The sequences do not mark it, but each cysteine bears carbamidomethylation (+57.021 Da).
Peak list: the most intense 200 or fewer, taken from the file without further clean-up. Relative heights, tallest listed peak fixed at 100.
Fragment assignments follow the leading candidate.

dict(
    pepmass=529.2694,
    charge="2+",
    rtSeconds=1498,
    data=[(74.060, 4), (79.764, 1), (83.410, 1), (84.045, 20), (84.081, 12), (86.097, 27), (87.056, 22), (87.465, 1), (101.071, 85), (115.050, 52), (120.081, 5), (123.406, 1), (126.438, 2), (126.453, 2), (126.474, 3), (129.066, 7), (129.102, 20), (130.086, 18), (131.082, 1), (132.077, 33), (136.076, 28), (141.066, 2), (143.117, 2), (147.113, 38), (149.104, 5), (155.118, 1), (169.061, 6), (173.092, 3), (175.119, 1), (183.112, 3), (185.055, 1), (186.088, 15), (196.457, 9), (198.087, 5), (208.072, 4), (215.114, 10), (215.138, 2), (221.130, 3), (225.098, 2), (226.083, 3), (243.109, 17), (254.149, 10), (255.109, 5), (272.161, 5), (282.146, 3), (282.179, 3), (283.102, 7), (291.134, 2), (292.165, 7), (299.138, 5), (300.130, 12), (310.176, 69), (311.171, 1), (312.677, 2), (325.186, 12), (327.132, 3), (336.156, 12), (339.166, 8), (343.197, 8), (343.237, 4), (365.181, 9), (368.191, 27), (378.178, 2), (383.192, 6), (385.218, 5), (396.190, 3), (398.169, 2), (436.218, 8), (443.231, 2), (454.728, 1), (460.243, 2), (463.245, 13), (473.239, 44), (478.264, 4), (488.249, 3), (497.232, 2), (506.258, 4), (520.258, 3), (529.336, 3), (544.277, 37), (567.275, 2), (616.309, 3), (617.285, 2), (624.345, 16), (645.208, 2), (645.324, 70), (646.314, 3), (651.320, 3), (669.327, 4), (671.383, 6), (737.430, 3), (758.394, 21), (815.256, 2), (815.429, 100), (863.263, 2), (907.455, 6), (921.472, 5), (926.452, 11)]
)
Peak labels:
* 147.11 = y1
* 310.18 = y2
* 473.24 = y3
* 544.28 = y4
* 645.32 = y5
* 815.43 = y7
* 115.05 = b2
* 243.11 = b3
* 300.13 = b4
* 129.10 = y1-H2O
* 130.09 = y1-NH3
* 292.17 = y2-H2O
* 463.25 = y8-H2O++
* 225.10 = b3-H2O
* 226.08 = b3-NH3
* 283.10 = b4-NH3
* 396.19 = b5-NH3
* 497.23 = b6-NH3
* 87.06 = a2
* 215.11 = a3
* 173.09 = int TA
* 186.09 = int GQ
* 215.14 = int LT
* 254.15 = int GLT-H2O
* 272.16 = int GLT
* 299.14 = int YY-CO
* 327.13 = int YY
* 336.16 = int TAY
* 343.20 = int GLTA
* 398.17 = int AYY
* 74.06 = Imm-T
* 84.05 = Imm-Q-NH3
* 84.08 = Imm-K-NH3
* 86.10 = Imm-L/I
* 101.07 = Imm-Q
* 136.08 = Imm-Y
Peptide: GGQGLTAYYK
Posterior probability: 0.99
Modifications: none | Molecular formula: C48H72N12O15 | Calculated monoisotopic mass: 1056.5240 Da | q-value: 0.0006 | Source protein: CAP20 protein (SMACR_08248, A0A8S8ZSI2) | Location: 144-153

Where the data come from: The sample derives from Sordaria macrospora. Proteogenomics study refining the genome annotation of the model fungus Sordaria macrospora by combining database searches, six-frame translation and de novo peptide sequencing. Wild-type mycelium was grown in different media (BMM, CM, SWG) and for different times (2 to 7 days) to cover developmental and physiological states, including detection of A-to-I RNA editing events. Sample details: strain: R19027 (wild type); genotype: wild type; genome: PRJNA391581; material: mycelium; time: 7 days; medium: BMM liquid medium; method: trypsin digestion, pH 8. Proteins were cut into peptides with trypsin.